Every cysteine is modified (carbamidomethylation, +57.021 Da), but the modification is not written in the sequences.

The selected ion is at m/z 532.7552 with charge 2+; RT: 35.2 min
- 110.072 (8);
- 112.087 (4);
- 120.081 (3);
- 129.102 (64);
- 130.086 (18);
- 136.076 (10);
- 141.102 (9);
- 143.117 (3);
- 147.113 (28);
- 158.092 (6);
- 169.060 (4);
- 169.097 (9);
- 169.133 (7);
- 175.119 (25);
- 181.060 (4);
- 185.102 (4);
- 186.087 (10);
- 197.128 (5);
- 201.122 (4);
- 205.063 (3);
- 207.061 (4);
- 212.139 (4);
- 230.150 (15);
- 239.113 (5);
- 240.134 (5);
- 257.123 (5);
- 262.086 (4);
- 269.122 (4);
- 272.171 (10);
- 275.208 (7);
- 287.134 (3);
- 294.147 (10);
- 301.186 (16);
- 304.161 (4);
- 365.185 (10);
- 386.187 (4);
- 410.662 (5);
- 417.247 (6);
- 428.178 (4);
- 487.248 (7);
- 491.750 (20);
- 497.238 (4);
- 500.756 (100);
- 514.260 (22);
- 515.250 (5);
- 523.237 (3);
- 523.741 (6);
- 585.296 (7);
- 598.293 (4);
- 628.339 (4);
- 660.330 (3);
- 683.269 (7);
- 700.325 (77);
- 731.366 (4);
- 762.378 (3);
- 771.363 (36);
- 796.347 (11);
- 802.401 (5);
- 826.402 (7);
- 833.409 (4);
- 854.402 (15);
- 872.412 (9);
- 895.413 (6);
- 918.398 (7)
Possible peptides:
#1 [Formyl]-RLTDADAM[Oxidation]K (75%)
#2 RLT[Formyl]DADAM[Oxidation]K (5%)
The fragments leave the site open.
Precursor neutral mass: 1063.496 Da
Peak annotations under the best match: 147.11 = y1+, 294.15 = y2+, 365.19 = y3+, 185.10 = b1+, 514.26 = b4+, 585.30 = b5+, 700.33 = b6+, 771.36 = b7+, 386.19 = b7++, 918.40 = b8+, 129.10 = y1-H2O+, 130.09 = y1-NH3+, 230.15 = y2-CH4SO+, 301.19 = y3-CH4SO+, 487.25 = y5-CH4SO+, 497.24 = b4-NH3+, 854.40 = b8-CH4SO+, 500.76 = parent-CH4SO++, 112.09 = imm R-NH3

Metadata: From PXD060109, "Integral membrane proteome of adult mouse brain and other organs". organism=Mus musculus. Experimental condition: genotype: wild type; material: skeletal muscle; extract: integral membrane fraction (carbonate-extracted); time: adult. The proteins underwent trypsin digestion.